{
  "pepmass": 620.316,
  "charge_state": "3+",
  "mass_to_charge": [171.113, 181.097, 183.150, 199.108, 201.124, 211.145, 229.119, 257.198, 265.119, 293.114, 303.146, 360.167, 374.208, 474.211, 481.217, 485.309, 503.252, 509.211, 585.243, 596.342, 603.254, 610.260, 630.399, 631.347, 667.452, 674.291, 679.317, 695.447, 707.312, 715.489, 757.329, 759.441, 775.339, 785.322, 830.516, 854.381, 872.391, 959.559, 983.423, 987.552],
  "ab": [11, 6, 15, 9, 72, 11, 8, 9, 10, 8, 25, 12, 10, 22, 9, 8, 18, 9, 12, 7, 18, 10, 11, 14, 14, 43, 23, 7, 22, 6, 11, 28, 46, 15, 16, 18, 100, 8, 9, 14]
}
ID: DLKKPIYEPTAENGHF
Match confidence: near certain, 99%
Other candidates: none
PTMs: none | Chemical formula: C85H127N21O26 | Calculated mass: 1857.9261 Da | Share of listed intensity explained: 76% | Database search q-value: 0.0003 | From protein: Probable S-adenosylmethionine synthase 3 (sams-3, P50305) | Precursor neutral mass: 1857.926 Da | Order taken from the database: D1-L2, P5-I6, Y7-E8, H15-F16
What each peak is: 171.11 int PT-CO, 181.10 int PT-H2O, 183.15 int PI-CO, 199.11 int PT, 201.12 a2, 211.15 int PI, 229.12 b2, 257.20 int KK, 265.12 int YE-CO, 293.11 int YE, 303.15 y2, 360.17 y3, 374.21 int PIY, 474.21 y4, 485.31 b4, 503.25 int PIYE, 585.24 y5-H2O, 603.25 y5, 667.45 a6, 674.29 y6, 695.45 b6, 757.33 y7-H2O, 775.34 y7, 854.38 y8-H2O, 872.39 y8, 959.56 a8, 983.42 y9-H2O, 987.55 b8

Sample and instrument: Biological source: Caenorhabditis elegans. The peptides result from digestion with chymotrypsin.